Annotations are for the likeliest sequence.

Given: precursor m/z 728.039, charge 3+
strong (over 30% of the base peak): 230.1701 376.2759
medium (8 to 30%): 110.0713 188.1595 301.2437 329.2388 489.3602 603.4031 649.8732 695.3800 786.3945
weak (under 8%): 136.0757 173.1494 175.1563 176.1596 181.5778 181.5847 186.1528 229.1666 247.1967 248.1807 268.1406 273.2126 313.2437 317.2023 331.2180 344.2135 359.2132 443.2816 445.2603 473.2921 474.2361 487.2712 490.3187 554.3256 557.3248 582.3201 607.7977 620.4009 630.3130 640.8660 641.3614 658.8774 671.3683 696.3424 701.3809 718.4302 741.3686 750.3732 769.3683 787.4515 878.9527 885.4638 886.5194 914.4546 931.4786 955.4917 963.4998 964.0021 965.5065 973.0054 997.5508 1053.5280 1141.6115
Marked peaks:
230.1701  cleaved tag
376.2759  y1
786.3945  b5
603.4031  y3
649.8732  y9-H3PO4 2+
695.3800  parent-H3PO4 3+
329.2388  b1
301.2437  a1
490.3187  y2
741.3686  b11-H3PO4 2+
443.2816  b2
769.3683  b5-NH3
886.5194  y6-H3PO4
671.3683  b4
557.3248  b3
718.4302  y4
787.4515  y5-H3PO4
914.4546  b6
1053.5280  b7-NH3
473.2921  y2-NH3
Peptide: [+229.1629]-VNNNDQRQVS[+79.9663]DLNK[+229.1629]
ID confidence: firm, 99%
Competing matches: none
Share of listed intensity explained: 59%
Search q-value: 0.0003
Source protein: HECT-type E3 ubiquitin transferase (PF3D7_0826100, Q8IB94)
Protein's organism: Plasmodium falciparum
Neutral mass: 2181.095 Da
Stretches of unproven order: R7-S10

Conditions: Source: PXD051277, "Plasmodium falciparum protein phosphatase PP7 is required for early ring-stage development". organism=Plasmodium falciparum 3D7. The sample: strain: 3D7 DiCre PP7-HA:loxP; material: schizonts (saponin-lysed parasite pellet); medium: RPMI 1640 with Albumax II in human erythrocytes; extract: SMOAC phosphopeptide enrichment, basic reversed-phase fractionation; tmt channels: vehicle (DMSO) vs rapamycin-induced PP7 disruption, 5 each; fraction: fraction 4. enzyme=trypsin. Mass spectrometer Orbitrap Eclipse, fragmentation HCD.